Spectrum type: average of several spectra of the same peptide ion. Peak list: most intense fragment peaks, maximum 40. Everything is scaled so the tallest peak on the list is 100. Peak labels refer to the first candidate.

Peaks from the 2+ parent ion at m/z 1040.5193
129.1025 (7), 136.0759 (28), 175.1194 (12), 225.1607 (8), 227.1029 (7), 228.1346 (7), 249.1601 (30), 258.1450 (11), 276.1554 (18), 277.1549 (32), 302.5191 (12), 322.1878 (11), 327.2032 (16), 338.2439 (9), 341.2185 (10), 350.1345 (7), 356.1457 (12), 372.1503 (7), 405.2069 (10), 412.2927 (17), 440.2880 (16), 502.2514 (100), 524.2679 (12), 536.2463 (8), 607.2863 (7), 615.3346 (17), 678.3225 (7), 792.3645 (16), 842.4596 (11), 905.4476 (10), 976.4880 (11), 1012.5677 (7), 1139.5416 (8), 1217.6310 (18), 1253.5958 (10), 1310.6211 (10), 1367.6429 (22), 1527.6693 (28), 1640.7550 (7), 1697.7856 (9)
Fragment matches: {"1527.6693": "y15", "136.0759": "imm(Y)", "1367.6429": "y14", "412.2927": "a5", "327.2032": "int(GVLG)", "440.2880": "b5", "792.3645": "y7", "175.1194": "y1", "976.4880": "y9", "905.4476": "y8", "405.2069": "y3", "1310.6211": "y13", "1253.5958": "y12", "1697.7856": "y17", "1139.5416": "y10", "536.2463": "y4", "607.2863": "y5", "678.3225": "y6", "1640.7550": "y16"}
Match: IGVLGIC[Carbamidomethyl]GGGGYAINAAMTER
P(correct): 99%
PTMs: carbamidomethylation on C7; Formula: C88H146N26O28S2; Monoisotopic mass: 2079.0241 Da; Matched intensity: 42%; Cleavages seen: 15 of 20; Order taken from the database: I1-L4, T19-E20

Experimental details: The sample was prepared from Escherichia coli. Fragmentation = HCD.